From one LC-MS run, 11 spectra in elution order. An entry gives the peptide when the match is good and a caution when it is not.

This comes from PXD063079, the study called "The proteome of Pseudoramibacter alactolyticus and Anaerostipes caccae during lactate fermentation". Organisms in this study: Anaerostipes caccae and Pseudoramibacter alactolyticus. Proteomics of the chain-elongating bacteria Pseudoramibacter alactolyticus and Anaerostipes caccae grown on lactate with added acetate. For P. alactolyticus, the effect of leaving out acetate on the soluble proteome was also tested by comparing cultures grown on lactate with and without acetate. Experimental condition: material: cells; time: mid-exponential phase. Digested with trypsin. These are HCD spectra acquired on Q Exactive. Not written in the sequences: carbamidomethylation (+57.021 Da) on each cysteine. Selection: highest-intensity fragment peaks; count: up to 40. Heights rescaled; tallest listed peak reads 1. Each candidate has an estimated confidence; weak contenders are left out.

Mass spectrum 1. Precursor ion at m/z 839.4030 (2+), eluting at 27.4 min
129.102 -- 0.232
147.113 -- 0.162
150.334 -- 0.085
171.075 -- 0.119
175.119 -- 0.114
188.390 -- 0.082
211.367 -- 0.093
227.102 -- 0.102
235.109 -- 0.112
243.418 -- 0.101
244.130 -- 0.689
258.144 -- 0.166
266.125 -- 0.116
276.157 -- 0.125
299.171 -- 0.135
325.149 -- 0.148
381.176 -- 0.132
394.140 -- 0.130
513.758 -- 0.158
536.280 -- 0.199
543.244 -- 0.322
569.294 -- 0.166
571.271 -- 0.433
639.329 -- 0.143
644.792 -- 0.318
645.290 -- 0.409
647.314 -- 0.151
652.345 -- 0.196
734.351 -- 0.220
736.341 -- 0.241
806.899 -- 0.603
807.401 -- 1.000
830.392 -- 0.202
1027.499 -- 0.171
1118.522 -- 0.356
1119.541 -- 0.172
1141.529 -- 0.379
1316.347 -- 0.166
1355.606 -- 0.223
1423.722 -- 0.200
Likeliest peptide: DFIRDHEIDM[Oxidation]IEK selected as M+1 (very high, 99%)
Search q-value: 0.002
Matched peaks:
129.102 -- 0.232 <y1-H2O>
147.113 -- 0.162 <y1>
150.334 -- 0.085 <unassigned>
171.075 -- 0.119 <unassigned>
175.119 -- 0.114 <unassigned>
188.390 -- 0.082 <unassigned>
211.367 -- 0.093 <unassigned>
227.102 -- 0.102 <unassigned>
235.109 -- 0.112 <a2>
243.418 -- 0.101 <unassigned>
244.130 -- 0.689 <unassigned>
258.144 -- 0.166 <y2-H2O>
266.125 -- 0.116 <unassigned>
276.157 -- 0.125 <y2>
299.171 -- 0.135 <unassigned>
325.149 -- 0.148 <unassigned>
381.176 -- 0.132 <unassigned>
394.140 -- 0.130 <unassigned>
513.758 -- 0.158 <b8++>
536.280 -- 0.199 <y4>
543.244 -- 0.322 <unassigned>
569.294 -- 0.166 <unassigned>
571.271 -- 0.433 <b9++>
639.329 -- 0.143 <unassigned>
644.792 -- 0.318 <b10++>
645.290 -- 0.409 <b10++ iso1>
647.314 -- 0.151 <b5>
652.345 -- 0.196 <unassigned>
734.351 -- 0.220 <unassigned>
736.341 -- 0.241 <unassigned>
806.899 -- 0.603 <unassigned>
807.401 -- 1.000 <unassigned>
830.392 -- 0.202 <precursor-NH3++>
1027.499 -- 0.171 <unassigned>
1118.522 -- 0.356 <unassigned>
1119.541 -- 0.172 <unassigned>
1141.529 -- 0.379 <b9>
1316.347 -- 0.166 <unassigned>
1355.606 -- 0.223 <unassigned>
1423.722 -- 0.200 <unassigned>

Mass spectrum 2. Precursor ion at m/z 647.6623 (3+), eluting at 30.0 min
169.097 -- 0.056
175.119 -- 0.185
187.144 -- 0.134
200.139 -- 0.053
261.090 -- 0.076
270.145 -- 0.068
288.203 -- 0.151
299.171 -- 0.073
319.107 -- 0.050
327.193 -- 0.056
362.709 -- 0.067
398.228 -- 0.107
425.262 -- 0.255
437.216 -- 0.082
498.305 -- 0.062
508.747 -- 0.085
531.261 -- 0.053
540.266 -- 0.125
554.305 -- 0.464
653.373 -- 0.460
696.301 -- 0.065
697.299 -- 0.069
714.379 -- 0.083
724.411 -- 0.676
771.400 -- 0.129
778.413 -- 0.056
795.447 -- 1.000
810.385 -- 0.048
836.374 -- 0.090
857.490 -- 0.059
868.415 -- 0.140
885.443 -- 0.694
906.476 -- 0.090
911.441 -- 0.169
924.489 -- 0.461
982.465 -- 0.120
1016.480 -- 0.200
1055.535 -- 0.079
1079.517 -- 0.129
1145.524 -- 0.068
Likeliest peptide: KALNATDGNMEAAVEHLR selected as M+1 (very high, 99%)
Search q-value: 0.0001
Matched peaks:
169.097 -- 0.056 <unassigned>
175.119 -- 0.185 <y1>
187.144 -- 0.134 <unassigned>
200.139 -- 0.053 <b2>
261.090 -- 0.076 <int ME>
270.145 -- 0.068 <unassigned>
288.203 -- 0.151 <y2>
299.171 -- 0.073 <int ALN>
319.107 -- 0.050 <unassigned>
327.193 -- 0.056 <y5++>
362.709 -- 0.067 <y6++>
398.228 -- 0.107 <y7++>
425.262 -- 0.255 <y3>
437.216 -- 0.082 <int AVEH>
498.305 -- 0.062 <b5>
508.747 -- 0.085 <b10++>
531.261 -- 0.053 <unassigned>
540.266 -- 0.125 <unassigned>
554.305 -- 0.464 <y4>
653.373 -- 0.460 <y5>
696.301 -- 0.065 <unassigned>
697.299 -- 0.069 <unassigned>
714.379 -- 0.083 <b7>
724.411 -- 0.676 <y6>
771.400 -- 0.129 <b8>
778.413 -- 0.056 <unassigned>
795.447 -- 1.000 <y7>
810.385 -- 0.048 <unassigned>
836.374 -- 0.090 <unassigned>
857.490 -- 0.059 <unassigned>
868.415 -- 0.140 <b9-NH3>
885.443 -- 0.694 <b9>
906.476 -- 0.090 <y8-H2O>
911.441 -- 0.169 <unassigned>
924.489 -- 0.461 <y8>
982.465 -- 0.120 <unassigned>
1016.480 -- 0.200 <b10>
1055.535 -- 0.079 <y9>
1079.517 -- 0.129 <unassigned>
1145.524 -- 0.068 <b11>

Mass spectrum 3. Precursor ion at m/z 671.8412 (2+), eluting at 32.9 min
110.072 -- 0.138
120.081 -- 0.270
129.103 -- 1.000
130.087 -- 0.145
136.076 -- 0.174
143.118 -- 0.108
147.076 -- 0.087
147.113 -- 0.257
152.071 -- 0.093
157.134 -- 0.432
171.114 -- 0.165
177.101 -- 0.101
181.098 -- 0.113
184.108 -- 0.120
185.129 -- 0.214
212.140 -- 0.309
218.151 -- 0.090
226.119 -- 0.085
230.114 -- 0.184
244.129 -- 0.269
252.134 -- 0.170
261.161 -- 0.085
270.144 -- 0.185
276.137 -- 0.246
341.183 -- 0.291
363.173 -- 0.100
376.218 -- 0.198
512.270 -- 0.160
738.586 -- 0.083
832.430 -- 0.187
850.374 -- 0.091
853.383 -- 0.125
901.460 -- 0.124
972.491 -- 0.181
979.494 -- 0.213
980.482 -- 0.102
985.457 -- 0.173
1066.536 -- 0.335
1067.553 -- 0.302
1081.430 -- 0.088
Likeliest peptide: M[Oxidation]KSFDDLLSAAK selected as M+1 (very high, 99%)
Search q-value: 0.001
Matched peaks:
110.072 -- 0.138 <unassigned>
120.081 -- 0.270 <imm. F>
129.103 -- 1.000 <y1-H2O>
130.087 -- 0.145 <y1-NH3>
136.076 -- 0.174 <unassigned>
143.118 -- 0.108 <unassigned>
147.076 -- 0.087 <unassigned>
147.113 -- 0.257 <y1>
152.071 -- 0.093 <unassigned>
157.134 -- 0.432 <unassigned>
171.114 -- 0.165 <unassigned>
177.101 -- 0.101 <unassigned>
181.098 -- 0.113 <unassigned>
184.108 -- 0.120 <unassigned>
185.129 -- 0.214 <unassigned>
212.140 -- 0.309 <b2-CH4SO>
218.151 -- 0.090 <y2>
226.119 -- 0.085 <unassigned>
230.114 -- 0.184 <int SAA>
244.129 -- 0.269 <unassigned>
252.134 -- 0.170 <unassigned>
261.161 -- 0.085 <unassigned>
270.144 -- 0.185 <unassigned>
276.137 -- 0.246 <b2>
341.183 -- 0.291 <unassigned>
363.173 -- 0.100 <b3>
376.218 -- 0.198 <y4>
512.270 -- 0.160 <unassigned>
738.586 -- 0.083 <unassigned>
832.430 -- 0.187 <y8>
850.374 -- 0.091 <unassigned>
853.383 -- 0.125 <b7>
901.460 -- 0.124 <unassigned>
972.491 -- 0.181 <unassigned>
979.494 -- 0.213 <y9>
980.482 -- 0.102 <unassigned>
985.457 -- 0.173 <unassigned>
1066.536 -- 0.335 <y10>
1067.553 -- 0.302 <unassigned>
1081.430 -- 0.088 <unassigned>

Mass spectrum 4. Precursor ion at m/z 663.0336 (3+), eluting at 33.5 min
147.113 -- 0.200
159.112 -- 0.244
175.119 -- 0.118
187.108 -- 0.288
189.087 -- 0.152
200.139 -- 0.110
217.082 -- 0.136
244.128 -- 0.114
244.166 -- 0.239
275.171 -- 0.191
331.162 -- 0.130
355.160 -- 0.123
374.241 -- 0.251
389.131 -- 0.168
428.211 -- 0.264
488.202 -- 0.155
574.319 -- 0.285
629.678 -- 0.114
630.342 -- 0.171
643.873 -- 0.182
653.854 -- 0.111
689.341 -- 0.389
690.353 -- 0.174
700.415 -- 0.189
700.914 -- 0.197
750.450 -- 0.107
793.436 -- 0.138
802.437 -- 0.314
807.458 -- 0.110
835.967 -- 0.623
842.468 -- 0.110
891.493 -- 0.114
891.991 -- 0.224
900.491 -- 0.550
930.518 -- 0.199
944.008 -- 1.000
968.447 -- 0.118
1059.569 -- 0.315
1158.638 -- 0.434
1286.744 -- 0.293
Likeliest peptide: VSEGDVIKVEKLDAEVGAK selected as M+1 (very high, 99%)
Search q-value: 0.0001
Matched peaks:
147.113 -- 0.200 <y1>
159.112 -- 0.244 <a2>
175.119 -- 0.118 <unassigned>
187.108 -- 0.288 <b2>
189.087 -- 0.152 <int SE-CO>
200.139 -- 0.110 <y2-H2O>
217.082 -- 0.136 <int SE>
244.128 -- 0.114 <unassigned>
244.166 -- 0.239 <unassigned>
275.171 -- 0.191 <y3>
331.162 -- 0.130 <unassigned>
355.160 -- 0.123 <b4-H2O>
374.241 -- 0.251 <y4>
389.131 -- 0.168 <int SEGD>
428.211 -- 0.264 <unassigned>
488.202 -- 0.155 <b5>
574.319 -- 0.285 <y6>
629.678 -- 0.114 <y18+++>
630.342 -- 0.171 <unassigned>
643.873 -- 0.182 <y12++>
653.854 -- 0.111 <unassigned>
689.341 -- 0.389 <y7>
690.353 -- 0.174 <unassigned>
700.415 -- 0.189 <y13++>
700.914 -- 0.197 <y13++ iso1>
750.450 -- 0.107 <unassigned>
793.436 -- 0.138 <unassigned>
802.437 -- 0.314 <y8>
807.458 -- 0.110 <y15++>
835.967 -- 0.623 <y16++>
842.468 -- 0.110 <unassigned>
891.493 -- 0.114 <y17-H2O++>
891.991 -- 0.224 <y17-H2O++ iso1>
900.491 -- 0.550 <y17++>
930.518 -- 0.199 <y9>
944.008 -- 1.000 <y18++>
968.447 -- 0.118 <unassigned>
1059.569 -- 0.315 <y10>
1158.638 -- 0.434 <y11>
1286.744 -- 0.293 <y12>

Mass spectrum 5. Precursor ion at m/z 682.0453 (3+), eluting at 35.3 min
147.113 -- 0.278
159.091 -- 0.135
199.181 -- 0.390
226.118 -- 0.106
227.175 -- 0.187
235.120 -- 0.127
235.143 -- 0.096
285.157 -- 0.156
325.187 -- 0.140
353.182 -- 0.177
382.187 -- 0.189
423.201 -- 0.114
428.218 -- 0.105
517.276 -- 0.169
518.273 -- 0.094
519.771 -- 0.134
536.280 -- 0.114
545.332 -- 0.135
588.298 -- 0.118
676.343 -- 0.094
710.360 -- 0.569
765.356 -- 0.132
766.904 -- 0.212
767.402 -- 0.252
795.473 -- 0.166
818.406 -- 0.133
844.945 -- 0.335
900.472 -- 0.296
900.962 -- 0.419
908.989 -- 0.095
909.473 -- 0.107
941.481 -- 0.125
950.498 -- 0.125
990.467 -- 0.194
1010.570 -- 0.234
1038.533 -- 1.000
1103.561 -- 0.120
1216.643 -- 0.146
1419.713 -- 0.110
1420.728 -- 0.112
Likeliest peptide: IIQGVLPFHPSHSLPSASR selected as M+1 (high, 90%)
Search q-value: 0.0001
Matched peaks:
147.113 -- 0.278 <unassigned>
159.091 -- 0.135 <unassigned>
199.181 -- 0.390 <a2>
226.118 -- 0.106 <unassigned>
227.175 -- 0.187 <b2>
235.120 -- 0.127 <int HP>
235.143 -- 0.096 <unassigned>
285.157 -- 0.156 <int QGV>
325.187 -- 0.140 <unassigned>
353.182 -- 0.177 <unassigned>
382.187 -- 0.189 <int PFH>
423.201 -- 0.114 <unassigned>
428.218 -- 0.105 <unassigned>
517.276 -- 0.169 <y5>
518.273 -- 0.094 <unassigned>
519.771 -- 0.134 <y10++>
536.280 -- 0.114 <unassigned>
545.332 -- 0.135 <unassigned>
588.298 -- 0.118 <y11++>
676.343 -- 0.094 <unassigned>
710.360 -- 0.569 <y13++>
765.356 -- 0.132 <unassigned>
766.904 -- 0.212 <y14++>
767.402 -- 0.252 <y14++ iso1>
795.473 -- 0.166 <unassigned>
818.406 -- 0.133 <unassigned>
844.945 -- 0.335 <y16++>
900.472 -- 0.296 <y17-NH3++>
900.962 -- 0.419 <unassigned>
908.989 -- 0.095 <unassigned>
909.473 -- 0.107 <unassigned>
941.481 -- 0.125 <y9>
950.498 -- 0.125 <unassigned>
990.467 -- 0.194 <unassigned>
1010.570 -- 0.234 <unassigned>
1038.533 -- 1.000 <y10>
1103.561 -- 0.120 <unassigned>
1216.643 -- 0.146 <unassigned>
1419.713 -- 0.110 <y13>
1420.728 -- 0.112 <unassigned>

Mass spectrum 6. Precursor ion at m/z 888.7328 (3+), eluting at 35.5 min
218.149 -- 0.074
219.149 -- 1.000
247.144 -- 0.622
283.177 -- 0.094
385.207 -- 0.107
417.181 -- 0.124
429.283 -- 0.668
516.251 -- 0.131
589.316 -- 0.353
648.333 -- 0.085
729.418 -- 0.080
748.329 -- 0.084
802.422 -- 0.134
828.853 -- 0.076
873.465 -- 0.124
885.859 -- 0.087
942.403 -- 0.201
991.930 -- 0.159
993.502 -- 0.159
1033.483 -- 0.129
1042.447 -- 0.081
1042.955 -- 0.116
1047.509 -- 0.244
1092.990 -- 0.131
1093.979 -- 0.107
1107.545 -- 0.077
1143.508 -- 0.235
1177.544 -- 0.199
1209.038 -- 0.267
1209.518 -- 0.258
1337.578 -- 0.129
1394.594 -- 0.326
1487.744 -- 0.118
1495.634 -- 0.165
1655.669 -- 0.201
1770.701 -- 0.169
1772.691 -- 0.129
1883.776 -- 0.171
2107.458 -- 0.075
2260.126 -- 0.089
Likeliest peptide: FVMTTTVLDCTGCGSCANVCPGKK selected as M+1 (very high, 99%)
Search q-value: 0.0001
Matched peaks:
218.149 -- 0.074 <unassigned>
219.149 -- 1.000 <a2>
247.144 -- 0.622 <b2>
283.177 -- 0.094 <int PGK>
385.207 -- 0.107 <unassigned>
417.181 -- 0.124 <unassigned>
429.283 -- 0.668 <y4>
516.251 -- 0.131 <unassigned>
589.316 -- 0.353 <y5>
648.333 -- 0.085 <unassigned>
729.418 -- 0.080 <unassigned>
748.329 -- 0.084 <y14++>
802.422 -- 0.134 <y7>
828.853 -- 0.076 <unassigned>
873.465 -- 0.124 <y8>
885.859 -- 0.087 <y16++>
942.403 -- 0.201 <y17++>
991.930 -- 0.159 <y18++>
993.502 -- 0.159 <unassigned>
1033.483 -- 0.129 <y9>
1042.447 -- 0.081 <y19++>
1042.955 -- 0.116 <y19++ iso1>
1047.509 -- 0.244 <unassigned>
1092.990 -- 0.131 <y20++>
1093.979 -- 0.107 <unassigned>
1107.545 -- 0.077 <unassigned>
1143.508 -- 0.235 <y21++>
1177.544 -- 0.199 <y11>
1209.038 -- 0.267 <y22++>
1209.518 -- 0.258 <unassigned>
1337.578 -- 0.129 <y12>
1394.594 -- 0.326 <y13>
1487.744 -- 0.118 <unassigned>
1495.634 -- 0.165 <y14>
1655.669 -- 0.201 <y15>
1770.701 -- 0.169 <y16>
1772.691 -- 0.129 <b16-H2O>
1883.776 -- 0.171 <y17>
2107.458 -- 0.075 <unassigned>
2260.126 -- 0.089 <unassigned>

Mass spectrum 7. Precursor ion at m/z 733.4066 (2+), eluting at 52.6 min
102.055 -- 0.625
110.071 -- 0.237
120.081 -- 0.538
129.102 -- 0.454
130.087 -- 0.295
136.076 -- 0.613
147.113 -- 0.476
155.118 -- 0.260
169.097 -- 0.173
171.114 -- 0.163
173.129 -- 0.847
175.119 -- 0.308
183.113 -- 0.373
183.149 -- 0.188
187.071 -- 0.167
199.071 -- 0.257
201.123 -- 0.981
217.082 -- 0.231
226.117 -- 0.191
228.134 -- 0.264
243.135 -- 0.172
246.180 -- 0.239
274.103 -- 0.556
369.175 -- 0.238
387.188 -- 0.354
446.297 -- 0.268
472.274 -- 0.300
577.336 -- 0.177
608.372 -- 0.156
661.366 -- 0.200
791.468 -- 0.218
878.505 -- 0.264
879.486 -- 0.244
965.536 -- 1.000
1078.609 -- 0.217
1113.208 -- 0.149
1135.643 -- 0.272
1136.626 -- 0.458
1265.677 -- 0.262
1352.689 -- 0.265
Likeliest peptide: LSEGLSSTLMSIVK selected as M+1 (very high, 99%)
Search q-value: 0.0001
Matched peaks:
102.055 -- 0.625 <imm. E>
110.071 -- 0.237 <unassigned>
120.081 -- 0.538 <unassigned>
129.102 -- 0.454 <y1-H2O>
130.087 -- 0.295 <y1-NH3>
136.076 -- 0.613 <unassigned>
147.113 -- 0.476 <y1>
155.118 -- 0.260 <unassigned>
169.097 -- 0.173 <unassigned>
171.114 -- 0.163 <int GL>
173.129 -- 0.847 <a2>
175.119 -- 0.308 <unassigned>
183.113 -- 0.373 <b2-H2O>
183.149 -- 0.188 <unassigned>
187.071 -- 0.167 <int EG>
199.071 -- 0.257 <int SE-H2O>
201.123 -- 0.981 <b2>
217.082 -- 0.231 <int SE>
226.117 -- 0.191 <unassigned>
228.134 -- 0.264 <unassigned>
243.135 -- 0.172 <unassigned>
246.180 -- 0.239 <y2>
274.103 -- 0.556 <int SEG>
369.175 -- 0.238 <b4-H2O>
387.188 -- 0.354 <b4>
446.297 -- 0.268 <y4>
472.274 -- 0.300 <unassigned>
577.336 -- 0.177 <y5>
608.372 -- 0.156 <unassigned>
661.366 -- 0.200 <unassigned>
791.468 -- 0.218 <y7>
878.505 -- 0.264 <y8>
879.486 -- 0.244 <unassigned>
965.536 -- 1.000 <y9>
1078.609 -- 0.217 <y10>
1113.208 -- 0.149 <unassigned>
1135.643 -- 0.272 <y11>
1136.626 -- 0.458 <unassigned>
1265.677 -- 0.262 <unassigned>
1352.689 -- 0.265 <unassigned>

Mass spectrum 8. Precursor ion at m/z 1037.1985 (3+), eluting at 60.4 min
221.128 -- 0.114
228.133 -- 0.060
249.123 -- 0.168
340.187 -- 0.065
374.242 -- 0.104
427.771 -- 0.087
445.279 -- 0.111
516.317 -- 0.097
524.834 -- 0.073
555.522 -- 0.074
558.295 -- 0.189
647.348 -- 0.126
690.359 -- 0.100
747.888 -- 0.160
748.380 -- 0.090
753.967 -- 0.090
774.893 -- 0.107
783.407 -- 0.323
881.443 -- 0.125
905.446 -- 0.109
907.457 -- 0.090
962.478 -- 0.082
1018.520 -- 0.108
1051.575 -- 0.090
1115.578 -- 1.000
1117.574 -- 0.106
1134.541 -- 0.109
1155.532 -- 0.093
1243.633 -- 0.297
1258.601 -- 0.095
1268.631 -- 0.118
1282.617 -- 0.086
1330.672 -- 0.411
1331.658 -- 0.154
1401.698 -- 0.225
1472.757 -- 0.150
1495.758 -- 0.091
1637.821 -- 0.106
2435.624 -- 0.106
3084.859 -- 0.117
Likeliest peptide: TFIDGIHPAVESLNAAAASGAPLEEMAAGAVK selected as M+1 (moderate, 80%); or TFIDGIHPAVESLN[Deamidated]AAAASGAPLEEMAAGAVK (very low, 15%)
The extra dalton could be deamidation or an isotope peak.
Matched peaks for the leading candidate:
221.128 -- 0.114 <a2>
228.133 -- 0.060 <int LN>
249.123 -- 0.168 <b2>
340.187 -- 0.065 <int PLE>
374.242 -- 0.104 <y4>
427.771 -- 0.087 <unassigned>
445.279 -- 0.111 <y5>
516.317 -- 0.097 <y6>
524.834 -- 0.073 <unassigned>
555.522 -- 0.074 <unassigned>
558.295 -- 0.189 <y11++>
647.348 -- 0.126 <b6>
690.359 -- 0.100 <unassigned>
747.888 -- 0.160 <b14++>
748.380 -- 0.090 <unassigned>
753.967 -- 0.090 <unassigned>
774.893 -- 0.107 <b15-NH3++>
783.407 -- 0.323 <b15++>
881.443 -- 0.125 <b8>
905.446 -- 0.109 <y9>
907.457 -- 0.090 <unassigned>
962.478 -- 0.082 <unassigned>
1018.520 -- 0.108 <y10>
1051.575 -- 0.090 <b10>
1115.578 -- 1.000 <y11>
1117.574 -- 0.106 <unassigned>
1134.541 -- 0.109 <unassigned>
1155.532 -- 0.093 <unassigned>
1243.633 -- 0.297 <y13>
1258.601 -- 0.095 <unassigned>
1268.631 -- 0.118 <unassigned>
1282.617 -- 0.086 <unassigned>
1330.672 -- 0.411 <y14>
1331.658 -- 0.154 <unassigned>
1401.698 -- 0.225 <y15>
1472.757 -- 0.150 <y16>
1495.758 -- 0.091 <y31-NH3++>
1637.821 -- 0.106 <unassigned>
2435.624 -- 0.106 <unassigned>
3084.859 -- 0.117 <unassigned>

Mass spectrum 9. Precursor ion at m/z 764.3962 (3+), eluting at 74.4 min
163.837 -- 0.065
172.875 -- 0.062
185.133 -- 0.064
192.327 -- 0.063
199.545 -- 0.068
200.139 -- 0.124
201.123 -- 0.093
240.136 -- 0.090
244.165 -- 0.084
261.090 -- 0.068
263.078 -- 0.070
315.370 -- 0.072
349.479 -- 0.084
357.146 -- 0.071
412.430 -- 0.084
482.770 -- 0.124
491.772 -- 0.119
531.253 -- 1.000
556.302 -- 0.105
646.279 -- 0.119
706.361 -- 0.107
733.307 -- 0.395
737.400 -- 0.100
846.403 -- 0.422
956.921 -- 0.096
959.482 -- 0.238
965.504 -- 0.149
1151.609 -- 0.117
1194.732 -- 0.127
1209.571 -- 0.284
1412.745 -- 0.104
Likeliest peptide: QVIANAISNAVSYLLSDPSGDR selected as M+1 (high, 90%)
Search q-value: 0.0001
Matched peaks:
163.837 -- 0.065 <unassigned>
172.875 -- 0.062 <unassigned>
185.133 -- 0.064 <unassigned>
192.327 -- 0.063 <unassigned>
199.545 -- 0.068 <unassigned>
200.139 -- 0.124 <a2>
201.123 -- 0.093 <int IS>
240.136 -- 0.090 <unassigned>
244.165 -- 0.084 <unassigned>
261.090 -- 0.068 <unassigned>
263.078 -- 0.070 <unassigned>
315.370 -- 0.072 <unassigned>
349.479 -- 0.084 <unassigned>
357.146 -- 0.071 <unassigned>
412.430 -- 0.084 <unassigned>
482.770 -- 0.124 <unassigned>
491.772 -- 0.119 <unassigned>
531.253 -- 1.000 <y5>
556.302 -- 0.105 <unassigned>
646.279 -- 0.119 <y6>
706.361 -- 0.107 <unassigned>
733.307 -- 0.395 <y7>
737.400 -- 0.100 <unassigned>
846.403 -- 0.422 <y8>
956.921 -- 0.096 <unassigned>
959.482 -- 0.238 <y9>
965.504 -- 0.149 <b10-NH3>
1151.609 -- 0.117 <b12-NH3>
1194.732 -- 0.127 <unassigned>
1209.571 -- 0.284 <y11>
1412.745 -- 0.104 <unassigned>

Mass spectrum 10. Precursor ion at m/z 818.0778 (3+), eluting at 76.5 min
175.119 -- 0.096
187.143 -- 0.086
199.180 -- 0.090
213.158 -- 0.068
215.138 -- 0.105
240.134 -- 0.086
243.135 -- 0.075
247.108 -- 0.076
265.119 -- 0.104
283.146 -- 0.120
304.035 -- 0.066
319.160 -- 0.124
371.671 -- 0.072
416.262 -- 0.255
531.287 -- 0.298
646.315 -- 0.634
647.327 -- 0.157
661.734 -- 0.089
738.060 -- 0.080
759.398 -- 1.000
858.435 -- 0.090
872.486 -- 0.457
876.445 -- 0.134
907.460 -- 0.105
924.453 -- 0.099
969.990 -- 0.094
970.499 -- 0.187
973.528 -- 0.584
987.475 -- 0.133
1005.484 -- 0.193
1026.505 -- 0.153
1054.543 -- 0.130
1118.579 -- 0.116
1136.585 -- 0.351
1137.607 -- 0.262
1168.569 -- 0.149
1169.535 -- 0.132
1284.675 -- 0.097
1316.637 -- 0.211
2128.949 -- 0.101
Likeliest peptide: EKFETAGIEYFYTLIDDAVAR selected as M+1 (very high, 99%)
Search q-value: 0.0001
Matched peaks:
175.119 -- 0.096 <y1>
187.143 -- 0.086 <int TL-CO>
199.180 -- 0.090 <unassigned>
213.158 -- 0.068 <unassigned>
215.138 -- 0.105 <int TL>
240.134 -- 0.086 <b2-H2O>
243.135 -- 0.075 <int IE>
247.108 -- 0.076 <int YT-H2O>
265.119 -- 0.104 <int YT>
283.146 -- 0.120 <unassigned>
304.035 -- 0.066 <unassigned>
319.160 -- 0.124 <unassigned>
371.671 -- 0.072 <unassigned>
416.262 -- 0.255 <y4>
531.287 -- 0.298 <y5>
646.315 -- 0.634 <y6>
647.327 -- 0.157 <unassigned>
661.734 -- 0.089 <unassigned>
738.060 -- 0.080 <unassigned>
759.398 -- 1.000 <y7>
858.435 -- 0.090 <b8-H2O>
872.486 -- 0.457 <y8>
876.445 -- 0.134 <b8>
907.460 -- 0.105 <unassigned>
924.453 -- 0.099 <unassigned>
969.990 -- 0.094 <unassigned>
970.499 -- 0.187 <unassigned>
973.528 -- 0.584 <y9>
987.475 -- 0.133 <b9-H2O>
1005.484 -- 0.193 <b9>
1026.505 -- 0.153 <unassigned>
1054.543 -- 0.130 <unassigned>
1118.579 -- 0.116 <y10-H2O>
1136.585 -- 0.351 <y10>
1137.607 -- 0.262 <unassigned>
1168.569 -- 0.149 <unassigned>
1169.535 -- 0.132 <unassigned>
1284.675 -- 0.097 <unassigned>
1316.637 -- 0.211 <unassigned>
2128.949 -- 0.101 <unassigned>

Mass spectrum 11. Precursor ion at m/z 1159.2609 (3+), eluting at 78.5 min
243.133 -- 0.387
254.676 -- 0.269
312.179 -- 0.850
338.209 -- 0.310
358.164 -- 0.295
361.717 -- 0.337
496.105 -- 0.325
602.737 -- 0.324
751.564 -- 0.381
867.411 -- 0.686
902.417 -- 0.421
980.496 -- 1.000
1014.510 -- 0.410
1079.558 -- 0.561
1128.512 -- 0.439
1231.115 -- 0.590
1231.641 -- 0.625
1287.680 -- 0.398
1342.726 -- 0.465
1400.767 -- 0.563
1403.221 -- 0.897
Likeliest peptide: ELLDEATEIVLSADLAQENDILVLTGGGPADHR selected as M+1 (very low, 35%); or ELLDEATEIVLSADLAQEN[Deamidated]DILVLTGGGPADHR (very low, 20%); or ELLDEATEIVLSADLAQ[Deamidated]ENDILVLTGGGPADHR (very low, 5%); or something else (low, 40%)
The extra dalton could be deamidation or an isotope peak.
Matched peaks for the leading candidate:
243.133 -- 0.387 <b2>
254.676 -- 0.269 <unassigned>
312.179 -- 0.850 <y2>
338.209 -- 0.310 <b3-H2O>
358.164 -- 0.295 <int LDE>
361.717 -- 0.337 <unassigned>
496.105 -- 0.325 <unassigned>
602.737 -- 0.324 <unassigned>
751.564 -- 0.381 <unassigned>
867.411 -- 0.686 <y9>
902.417 -- 0.421 <unassigned>
980.496 -- 1.000 <y10>
1014.510 -- 0.410 <b9>
1079.558 -- 0.561 <y11>
1128.512 -- 0.439 <unassigned>
1231.115 -- 0.590 <y24++>
1231.641 -- 0.625 <unassigned>
1287.680 -- 0.398 <y25++>
1342.726 -- 0.465 <unassigned>
1400.767 -- 0.563 <unassigned>
1403.221 -- 0.897 <unassigned>